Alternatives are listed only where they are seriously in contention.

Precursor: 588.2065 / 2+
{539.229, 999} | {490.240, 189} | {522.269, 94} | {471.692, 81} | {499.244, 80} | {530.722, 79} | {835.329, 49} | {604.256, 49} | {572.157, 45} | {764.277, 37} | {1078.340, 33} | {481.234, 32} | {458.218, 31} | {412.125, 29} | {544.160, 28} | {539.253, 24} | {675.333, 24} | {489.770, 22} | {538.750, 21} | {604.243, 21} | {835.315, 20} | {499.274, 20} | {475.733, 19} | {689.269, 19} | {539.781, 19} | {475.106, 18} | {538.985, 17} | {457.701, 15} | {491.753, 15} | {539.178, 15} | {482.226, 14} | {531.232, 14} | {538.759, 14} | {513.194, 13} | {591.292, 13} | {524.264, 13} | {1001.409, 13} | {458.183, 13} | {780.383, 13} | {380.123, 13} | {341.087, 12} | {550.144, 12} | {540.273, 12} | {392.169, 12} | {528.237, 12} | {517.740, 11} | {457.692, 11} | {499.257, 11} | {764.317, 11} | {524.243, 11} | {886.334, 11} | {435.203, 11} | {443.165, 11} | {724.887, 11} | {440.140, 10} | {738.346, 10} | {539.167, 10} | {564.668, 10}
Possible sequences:
1. PY(ph)AC(cam)PDC(cam)GR: moderate
Neutral mass: 1174.398 Da
Fragment assignments:
{539.229, 999} ? | {490.240, 189} ? | {522.269, 94} ? | {471.692, 81} ? | {499.244, 80} ? | {530.722, 79} ? | {835.329, 49} ? | {604.256, 49} y5 | {572.157, 45} b4 | {764.277, 37} y6 | {1078.340, 33} y8 | {481.234, 32} ? | {458.218, 31} ? | {412.125, 29} b3 | {544.160, 28} a4 | {539.253, 24} ? | {675.333, 24} ? | {489.770, 22} ? | {538.750, 21} ? | {604.243, 21} ? | {835.315, 20} y7 | {499.274, 20} ? | {475.733, 19} ? | {689.269, 19} ? | {539.781, 19} ? | {475.106, 18} ? | {538.985, 17} ? | {457.701, 15} ? | {491.753, 15} ? | {539.178, 15} ? | {482.226, 14} ? | {531.232, 14} ? | {538.759, 14} ? | {513.194, 13} ? | {591.292, 13} ? | {524.264, 13} ? | {1001.409, 13} ? | {458.183, 13} ? | {780.383, 13} ? | {380.123, 13} ? | {341.087, 12} b2 | {550.144, 12} ? | {540.273, 12} ? | {392.169, 12} y3 | {528.237, 12} ? | {517.740, 11} ? | {457.692, 11} ? | {499.257, 11} ? | {764.317, 11} ? | {524.243, 11} ? | {886.334, 11} ? | {435.203, 11} ? | {443.165, 11} ? | {724.887, 11} ? | {440.140, 10} ? | {738.346, 10} ? | {539.167, 10} ? | {564.668, 10} ?

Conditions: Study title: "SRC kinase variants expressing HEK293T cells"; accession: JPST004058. The sample was obtained from Homo sapiens. Sample conditions: strain: HEK293T; material: cell lysate; extract: TiO2 phosphopeptide enrichment. Protein digestion was performed with trypsin.